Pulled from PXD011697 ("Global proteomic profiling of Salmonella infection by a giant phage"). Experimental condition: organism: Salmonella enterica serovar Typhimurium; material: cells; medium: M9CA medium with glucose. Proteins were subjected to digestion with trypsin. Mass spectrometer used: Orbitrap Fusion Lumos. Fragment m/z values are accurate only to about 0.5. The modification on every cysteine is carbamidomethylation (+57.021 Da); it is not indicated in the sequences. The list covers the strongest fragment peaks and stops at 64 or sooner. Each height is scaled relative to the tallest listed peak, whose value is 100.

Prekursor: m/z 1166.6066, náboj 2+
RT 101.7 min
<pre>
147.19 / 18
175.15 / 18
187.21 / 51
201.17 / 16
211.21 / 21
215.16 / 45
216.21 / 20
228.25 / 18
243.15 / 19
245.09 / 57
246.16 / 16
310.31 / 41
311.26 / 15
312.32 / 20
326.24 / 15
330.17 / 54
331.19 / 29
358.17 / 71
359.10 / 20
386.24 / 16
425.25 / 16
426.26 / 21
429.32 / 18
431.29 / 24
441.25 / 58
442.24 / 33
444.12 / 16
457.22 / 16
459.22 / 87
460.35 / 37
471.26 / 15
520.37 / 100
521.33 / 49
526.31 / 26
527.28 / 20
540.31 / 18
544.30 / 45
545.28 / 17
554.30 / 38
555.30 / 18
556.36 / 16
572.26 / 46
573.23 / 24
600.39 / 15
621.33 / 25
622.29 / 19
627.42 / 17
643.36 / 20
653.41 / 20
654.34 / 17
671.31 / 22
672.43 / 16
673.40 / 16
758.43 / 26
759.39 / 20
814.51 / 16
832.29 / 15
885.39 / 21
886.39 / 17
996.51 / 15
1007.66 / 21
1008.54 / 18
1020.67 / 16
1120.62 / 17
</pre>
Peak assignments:
ion	m/z
y1	147.19
y2	310.31
y4	520.37
y5	621.33
y6	758.43
b2	215.16
b3	330.17
b4	459.22
b5	572.26
b6	671.31
b4-H2O	441.25
b5-H2O	554.30
b6-H2O	653.41
a2	187.21
a4	431.29
a5	544.30
a6	643.36
b4 isotope	460.35
b5-H2O isotope	555.30
Match: TLDELVQEADVLTFHTPLYK (prob. 0.99)
Molecular formula: C107H166N24O34
Monoisotopic mass: 2331.1998 Da
Matched intensity: 45%
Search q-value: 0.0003